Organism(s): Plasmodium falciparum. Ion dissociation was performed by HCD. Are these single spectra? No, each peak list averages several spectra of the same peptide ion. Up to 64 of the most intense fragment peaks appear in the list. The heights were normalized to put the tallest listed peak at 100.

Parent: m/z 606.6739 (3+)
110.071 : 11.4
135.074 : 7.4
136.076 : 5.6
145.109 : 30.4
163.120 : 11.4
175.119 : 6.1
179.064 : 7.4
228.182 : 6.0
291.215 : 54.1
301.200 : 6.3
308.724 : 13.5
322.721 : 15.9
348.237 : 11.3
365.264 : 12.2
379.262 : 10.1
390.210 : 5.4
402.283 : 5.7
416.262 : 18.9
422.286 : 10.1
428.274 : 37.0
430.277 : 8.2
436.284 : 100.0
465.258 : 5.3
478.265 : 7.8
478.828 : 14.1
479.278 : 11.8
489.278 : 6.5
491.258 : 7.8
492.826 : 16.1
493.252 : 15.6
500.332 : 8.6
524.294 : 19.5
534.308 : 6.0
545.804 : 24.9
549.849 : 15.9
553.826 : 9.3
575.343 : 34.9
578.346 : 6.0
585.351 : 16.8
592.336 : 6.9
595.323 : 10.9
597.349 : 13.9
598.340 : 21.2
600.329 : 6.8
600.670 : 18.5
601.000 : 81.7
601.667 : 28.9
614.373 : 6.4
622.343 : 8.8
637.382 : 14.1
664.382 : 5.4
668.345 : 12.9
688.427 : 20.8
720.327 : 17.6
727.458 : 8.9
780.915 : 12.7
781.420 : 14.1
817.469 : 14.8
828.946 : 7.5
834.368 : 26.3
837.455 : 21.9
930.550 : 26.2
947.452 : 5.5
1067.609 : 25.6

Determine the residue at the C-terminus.
That is arginine (R).

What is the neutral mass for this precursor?
Take the m/z, subtract 1.00728, multiply what remains by 3, and you get 1817.000 Da.

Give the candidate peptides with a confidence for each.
{"[iTRAQ4plex]-INK[iTRAQ4plex]LNINDNTTNR": "99%"}

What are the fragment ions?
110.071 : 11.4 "?"
135.074 : 7.4 "?"
136.076 : 5.6 "?"
145.109 : 30.4 "intact tag"
163.120 : 11.4 "?"
175.119 : 6.1 "y1"
179.064 : 7.4 "?"
228.182 : 6.0 "?"
291.215 : 54.1 "?"
301.200 : 6.3 "?"
308.724 : 13.5 "?"
322.721 : 15.9 "b3(2+)"
348.237 : 11.3 "?"
365.264 : 12.2 "?"
379.262 : 10.1 "b4(2+)"
390.210 : 5.4 "y3"
402.283 : 5.7 "?"
416.262 : 18.9 "?"
422.286 : 10.1 "?"
428.274 : 37.0 "?"
430.277 : 8.2 "?"
436.284 : 100.0 "b5(2+)"
465.258 : 5.3 "?"
478.265 : 7.8 "?"
478.828 : 14.1 "?"
479.278 : 11.8 "?"
489.278 : 6.5 "?"
491.258 : 7.8 "y4"
492.826 : 16.1 "b6(2+)"
493.252 : 15.6 "?"
500.332 : 8.6 "int. NK[iTRAQ4plex]L"
524.294 : 19.5 "?"
534.308 : 6.0 "?"
545.804 : 24.9 "?"
549.849 : 15.9 "b7(2+)"
553.826 : 9.3 "?"
575.343 : 34.9 "?"
578.346 : 6.0 "?"
585.351 : 16.8 "?"
592.336 : 6.9 "?"
595.323 : 10.9 "?"
597.349 : 13.9 "?"
598.340 : 21.2 "?"
600.329 : 6.8 "?"
600.670 : 18.5 "p-H2O(3+)"
601.000 : 81.7 "p-NH3(3+)"
601.667 : 28.9 "?"
614.373 : 6.4 "int. NK[iTRAQ4plex]LN"
622.343 : 8.8 "?"
637.382 : 14.1 "?"
664.382 : 5.4 "b9(2+)"
668.345 : 12.9 "?"
688.427 : 20.8 "?"
720.327 : 17.6 "y6"
727.458 : 8.9 "?"
780.915 : 12.7 "y12(2+)"
781.420 : 14.1 "y12(2+) 13C"
817.469 : 14.8 "?"
828.946 : 7.5 "?"
834.368 : 26.3 "y7"
837.455 : 21.9 "?"
930.550 : 26.2 "?"
947.452 : 5.5 "y8"
1067.609 : 25.6 "?"

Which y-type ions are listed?
y1, y3, y4, y6, y7, y8 and y12.

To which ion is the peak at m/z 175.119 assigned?
At m/z 175.119: y1, corresponding to the last residue (R), charge 1+.

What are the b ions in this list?
b3, b4, b5, b6, b7 and b9.